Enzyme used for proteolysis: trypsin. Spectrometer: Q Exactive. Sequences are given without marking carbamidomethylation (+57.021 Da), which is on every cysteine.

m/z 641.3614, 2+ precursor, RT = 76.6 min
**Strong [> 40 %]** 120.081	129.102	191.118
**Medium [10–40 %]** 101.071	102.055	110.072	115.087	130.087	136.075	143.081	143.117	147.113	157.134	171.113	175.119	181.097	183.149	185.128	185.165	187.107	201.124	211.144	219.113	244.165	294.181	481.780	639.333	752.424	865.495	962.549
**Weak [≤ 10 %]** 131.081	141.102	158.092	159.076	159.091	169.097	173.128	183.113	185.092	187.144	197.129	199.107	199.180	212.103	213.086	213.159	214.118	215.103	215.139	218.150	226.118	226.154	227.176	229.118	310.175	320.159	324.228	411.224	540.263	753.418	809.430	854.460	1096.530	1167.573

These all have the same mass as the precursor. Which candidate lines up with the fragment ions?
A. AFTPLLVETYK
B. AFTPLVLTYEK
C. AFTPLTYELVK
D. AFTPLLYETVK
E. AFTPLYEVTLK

A
Match counts for b and y ions: 11 for A, 8 for B, 7 for C, 8 for D and 7 for E.

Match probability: 0.99
Fragment assignments:
mz,ion
102.055,imm(E)
120.081,imm(F)
129.102,y1-H2O
130.087,y1-NH3
136.075,imm(Y)
147.113,y1
171.113,internal TP-CO
181.097,internal TP-H2O
183.149,internal PL-CO
185.165,internal LV-CO
191.118,a2
199.107,internal TP
199.180,internal LL-CO
201.124,internal VE-CO
211.144,internal PL
213.159,internal LV
219.113,b2
227.176,internal LL
229.118,internal VE
310.175,y2
320.159,b3
324.228,internal PLL
411.224,y3
481.780,y8++
540.263,y4
639.333,y5
752.424,y6
865.495,y7
962.549,y8